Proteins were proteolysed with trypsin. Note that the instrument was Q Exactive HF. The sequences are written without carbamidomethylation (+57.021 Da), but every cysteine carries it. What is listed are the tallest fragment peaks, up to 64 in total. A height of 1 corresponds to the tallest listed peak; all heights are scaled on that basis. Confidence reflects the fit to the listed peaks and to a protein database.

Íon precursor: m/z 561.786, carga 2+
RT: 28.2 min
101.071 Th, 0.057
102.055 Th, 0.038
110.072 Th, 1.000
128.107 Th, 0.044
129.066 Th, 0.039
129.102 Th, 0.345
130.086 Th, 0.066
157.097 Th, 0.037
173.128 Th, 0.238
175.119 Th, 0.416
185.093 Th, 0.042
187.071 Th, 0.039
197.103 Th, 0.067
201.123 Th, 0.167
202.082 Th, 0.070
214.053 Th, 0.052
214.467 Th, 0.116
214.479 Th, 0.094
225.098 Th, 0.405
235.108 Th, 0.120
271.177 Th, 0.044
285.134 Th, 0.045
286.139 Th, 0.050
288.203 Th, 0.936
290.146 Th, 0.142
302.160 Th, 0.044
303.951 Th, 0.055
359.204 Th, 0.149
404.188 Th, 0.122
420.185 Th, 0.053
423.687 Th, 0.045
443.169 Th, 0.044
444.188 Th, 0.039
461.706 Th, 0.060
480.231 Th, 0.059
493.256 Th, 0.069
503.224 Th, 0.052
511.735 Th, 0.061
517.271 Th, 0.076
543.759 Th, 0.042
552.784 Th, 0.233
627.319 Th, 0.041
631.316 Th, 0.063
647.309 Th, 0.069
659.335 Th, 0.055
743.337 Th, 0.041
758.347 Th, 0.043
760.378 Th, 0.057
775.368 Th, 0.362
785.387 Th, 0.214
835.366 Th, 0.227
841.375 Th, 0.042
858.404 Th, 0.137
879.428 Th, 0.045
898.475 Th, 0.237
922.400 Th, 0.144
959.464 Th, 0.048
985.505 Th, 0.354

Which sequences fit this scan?
HSLTGHSDIR 0.99

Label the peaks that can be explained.
110.072: Imm-H, 173.128: SL-CO internal, 175.119: y1, 197.103: a2, 201.123: SL internal, 225.098: b2, 271.177: y2-NH3, 288.203: y2, 493.256: y9++, 552.784: precursor-H2O++, 627.319: y5, 785.387: y7, 835.366: b8, 898.475: y8, 985.505: y9